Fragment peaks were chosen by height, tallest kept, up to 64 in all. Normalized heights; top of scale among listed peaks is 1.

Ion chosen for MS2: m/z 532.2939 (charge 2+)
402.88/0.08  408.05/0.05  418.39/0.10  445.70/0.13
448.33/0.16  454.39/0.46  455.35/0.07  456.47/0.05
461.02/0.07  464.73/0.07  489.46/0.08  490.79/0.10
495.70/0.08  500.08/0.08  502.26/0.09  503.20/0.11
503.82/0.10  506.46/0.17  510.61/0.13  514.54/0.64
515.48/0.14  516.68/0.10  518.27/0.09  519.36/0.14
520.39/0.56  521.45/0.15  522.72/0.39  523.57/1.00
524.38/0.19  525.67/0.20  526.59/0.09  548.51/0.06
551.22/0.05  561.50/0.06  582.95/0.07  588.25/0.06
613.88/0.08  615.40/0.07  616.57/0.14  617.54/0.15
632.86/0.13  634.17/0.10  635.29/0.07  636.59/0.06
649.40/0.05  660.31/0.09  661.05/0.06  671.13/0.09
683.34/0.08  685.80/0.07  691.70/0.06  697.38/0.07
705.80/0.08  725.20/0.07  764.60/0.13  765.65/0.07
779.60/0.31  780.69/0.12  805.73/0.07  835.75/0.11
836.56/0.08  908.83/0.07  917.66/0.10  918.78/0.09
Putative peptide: LDAFQTQLK
Reliability: moderate
Not ruled out: GVQYLNEIK, very low
Assignments under the best match:
402.88/0.08 [n/a]  408.05/0.05 [n/a]  418.39/0.10 [y7++]  445.70/0.13 [n/a]
448.33/0.16 [n/a]  454.39/0.46 [n/a]  455.35/0.07 [n/a]  456.47/0.05 [n/a]
461.02/0.07 [n/a]  464.73/0.07 [n/a]  489.46/0.08 [y4]  490.79/0.10 [n/a]
495.70/0.08 [n/a]  500.08/0.08 [n/a]  502.26/0.09 [n/a]  503.20/0.11 [n/a]
503.82/0.10 [n/a]  506.46/0.17 [n/a]  510.61/0.13 [n/a]  514.54/0.64 [n/a]
515.48/0.14 [n/a]  516.68/0.10 [n/a]  518.27/0.09 [n/a]  519.36/0.14 [n/a]
520.39/0.56 [n/a]  521.45/0.15 [n/a]  522.72/0.39 [n/a]  523.57/1.00 [precursor-H2O++]
524.38/0.19 [n/a]  525.67/0.20 [n/a]  526.59/0.09 [n/a]  548.51/0.06 [n/a]
551.22/0.05 [n/a]  561.50/0.06 [n/a]  582.95/0.07 [n/a]  588.25/0.06 [n/a]
613.88/0.08 [n/a]  615.40/0.07 [n/a]  616.57/0.14 [n/a]  617.54/0.15 [y5]
632.86/0.13 [n/a]  634.17/0.10 [n/a]  635.29/0.07 [n/a]  636.59/0.06 [n/a]
649.40/0.05 [n/a]  660.31/0.09 [n/a]  661.05/0.06 [n/a]  671.13/0.09 [n/a]
683.34/0.08 [n/a]  685.80/0.07 [n/a]  691.70/0.06 [n/a]  697.38/0.07 [n/a]
705.80/0.08 [n/a]  725.20/0.07 [n/a]  764.60/0.13 [y6]  765.65/0.07 [y6 iso1]
779.60/0.31 [n/a]  780.69/0.12 [n/a]  805.73/0.07 [n/a]  835.75/0.11 [y7]
836.56/0.08 [n/a]  908.83/0.07 [n/a]  917.66/0.10 [b8]  918.78/0.09 [n/a]

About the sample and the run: Taxon: Selaginella moellendorffii. Co-fractionation mass spectrometry of a native protein extract from the spike moss Selaginella moellendorffii to discover conserved protein complexes. One extract from green tissue was separated by size exclusion chromatography and by a triple-column ion exchange series, and each fraction was analysed by LC-MS/MS. Sample conditions: run type: fraction series; material: green tissue; extract: native protein extract, size exclusion chromatography; fraction: SEC fraction 03. Proteolysis: trypsin. Instrument | Orbitrap Fusion Lumos. Fragment masses are of low resolution, good to about 0.5 m/z.